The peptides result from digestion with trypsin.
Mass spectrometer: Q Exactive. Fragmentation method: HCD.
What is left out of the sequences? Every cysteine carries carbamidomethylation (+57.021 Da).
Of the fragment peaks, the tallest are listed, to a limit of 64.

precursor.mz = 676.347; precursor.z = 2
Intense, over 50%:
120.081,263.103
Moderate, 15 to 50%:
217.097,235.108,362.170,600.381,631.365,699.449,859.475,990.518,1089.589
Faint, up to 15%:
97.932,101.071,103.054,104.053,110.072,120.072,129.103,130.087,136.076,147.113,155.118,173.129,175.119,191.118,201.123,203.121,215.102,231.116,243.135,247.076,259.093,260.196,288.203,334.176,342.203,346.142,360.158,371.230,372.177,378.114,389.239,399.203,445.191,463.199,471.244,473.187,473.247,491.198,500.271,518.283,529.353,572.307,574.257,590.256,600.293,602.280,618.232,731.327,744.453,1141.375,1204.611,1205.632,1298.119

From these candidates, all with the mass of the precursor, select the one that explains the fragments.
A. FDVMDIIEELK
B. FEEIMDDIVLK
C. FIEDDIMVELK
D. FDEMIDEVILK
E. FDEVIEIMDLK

Candidate A. Number of matched b and y ions: 12 for A, 3 for B, 4 for C, 5 for D and 5 for E.

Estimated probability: 99%
Peak annotations:
104.053 → Imm-M
120.081 → Imm-F
129.103 → y1-H2O
130.087 → y1-NH3
147.113 → y1
203.121 → internal VM-CO
215.102 → internal DV
231.116 → internal VM
235.108 → a2
243.135 → internal IE
247.076 → internal MD
259.093 → internal EE
260.196 → y2
263.103 → b2
334.176 → a3
342.203 → internal DII
346.142 → internal DVM
360.158 → internal MDI
362.170 → b3
371.230 → y3-H2O
372.177 → internal IEE
389.239 → y3
471.244 → internal DIIE
500.271 → y4-H2O
518.283 → y4
631.365 → y5
744.453 → y6
859.475 → y7
990.518 → y8
1089.589 → y9
1204.611 → y10